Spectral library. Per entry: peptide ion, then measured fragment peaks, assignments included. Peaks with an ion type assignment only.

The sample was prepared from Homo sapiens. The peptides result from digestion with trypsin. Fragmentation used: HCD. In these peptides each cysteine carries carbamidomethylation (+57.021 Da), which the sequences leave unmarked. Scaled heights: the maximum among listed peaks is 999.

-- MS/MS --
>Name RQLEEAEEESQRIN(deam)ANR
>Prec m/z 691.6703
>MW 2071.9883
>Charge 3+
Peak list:
157.108 ... 288 y1-H2O+; 175.119 ... 953 y1+; 360.199 ... 999 y3+; 475.223 ... 245 y4+; 480.254 ... 413 y8++
527.292 ... 194 b4+; 544.775 ... 284 y9++; 588.307 ... 247 y5+; 609.296 ... 189 y10++; 656.336 ... 284 b5+
685.995 ... 549 precursor-NH3+++; 686.328 ... 884 precursor-NH3+++ isotope; 709.334 ... 210 y12++; 727.376 ... 377 b6+; 856.421 ... 795 b7+
857.406 ... 461 b14++; 949.940 ... 235 b16++; 958.942 ... 196 y16++; 985.450 ... 212 b8+; 1114.490 ... 221 b9+
Estimated confidence: very high